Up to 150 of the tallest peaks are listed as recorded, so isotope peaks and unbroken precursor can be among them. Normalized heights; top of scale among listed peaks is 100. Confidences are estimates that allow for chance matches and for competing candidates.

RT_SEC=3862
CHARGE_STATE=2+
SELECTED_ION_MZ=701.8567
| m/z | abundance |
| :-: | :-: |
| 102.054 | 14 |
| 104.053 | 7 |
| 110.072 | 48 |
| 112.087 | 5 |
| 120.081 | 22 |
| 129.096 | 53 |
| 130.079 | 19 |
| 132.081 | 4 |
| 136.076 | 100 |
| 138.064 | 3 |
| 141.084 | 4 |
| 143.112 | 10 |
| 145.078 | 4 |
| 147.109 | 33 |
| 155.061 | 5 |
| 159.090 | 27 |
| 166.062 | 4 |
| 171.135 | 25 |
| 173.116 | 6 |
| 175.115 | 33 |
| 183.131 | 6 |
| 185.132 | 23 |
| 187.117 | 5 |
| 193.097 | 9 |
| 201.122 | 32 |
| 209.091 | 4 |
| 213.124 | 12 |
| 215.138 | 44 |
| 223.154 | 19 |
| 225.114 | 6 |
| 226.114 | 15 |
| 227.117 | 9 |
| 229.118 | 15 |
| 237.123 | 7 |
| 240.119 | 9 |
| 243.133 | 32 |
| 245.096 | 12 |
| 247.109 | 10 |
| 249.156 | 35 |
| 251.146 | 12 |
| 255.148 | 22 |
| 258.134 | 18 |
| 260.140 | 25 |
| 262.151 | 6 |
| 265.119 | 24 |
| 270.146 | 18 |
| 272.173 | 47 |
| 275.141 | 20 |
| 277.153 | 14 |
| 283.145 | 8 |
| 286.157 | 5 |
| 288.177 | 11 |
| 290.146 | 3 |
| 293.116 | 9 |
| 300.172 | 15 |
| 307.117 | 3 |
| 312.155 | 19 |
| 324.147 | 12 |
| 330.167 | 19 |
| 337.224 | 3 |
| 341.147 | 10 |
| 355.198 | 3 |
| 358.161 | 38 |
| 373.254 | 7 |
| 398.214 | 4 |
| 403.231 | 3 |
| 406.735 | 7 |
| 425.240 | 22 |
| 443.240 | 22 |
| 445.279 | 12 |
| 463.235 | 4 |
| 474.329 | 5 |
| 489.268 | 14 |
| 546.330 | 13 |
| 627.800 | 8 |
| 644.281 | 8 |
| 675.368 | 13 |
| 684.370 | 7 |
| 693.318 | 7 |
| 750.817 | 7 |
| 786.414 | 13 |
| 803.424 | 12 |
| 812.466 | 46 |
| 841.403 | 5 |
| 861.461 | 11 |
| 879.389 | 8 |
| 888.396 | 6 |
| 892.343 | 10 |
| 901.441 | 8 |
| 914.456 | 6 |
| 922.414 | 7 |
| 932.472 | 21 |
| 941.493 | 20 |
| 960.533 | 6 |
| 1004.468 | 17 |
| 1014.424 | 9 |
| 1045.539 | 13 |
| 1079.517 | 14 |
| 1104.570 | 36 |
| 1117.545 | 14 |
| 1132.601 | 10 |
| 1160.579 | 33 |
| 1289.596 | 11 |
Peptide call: IEDLEQETGIQK [very high, 99%]
Modified residues: none
Calculated monoisotopic mass: 1401.6987 Da
Share of listed intensity explained: 18%
Bond coverage: 7 of 11
Annotated peaks:
m/z 445.279: y4
m/z 546.330: y5
m/z 675.368: y6
m/z 803.424: y7
m/z 932.472: y8
m/z 1045.539: y9
m/z 1160.579: y10
m/z 243.133: b2
m/z 358.161: b3
m/z 786.414: y7-NH3
m/z 914.456: y8-H2O
m/z 215.138: a2
m/z 330.167: a3
m/z 102.054: immonium E

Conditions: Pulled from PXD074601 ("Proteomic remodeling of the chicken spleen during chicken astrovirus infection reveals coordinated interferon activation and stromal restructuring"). The sample was taken from Gallus gallus. Sample conditions: strain: specific-pathogen-free White Leghorn; material: spleen; time: 4 days post-infection. Proteolytic enzyme: trypsin. The instrument was Q Exactive.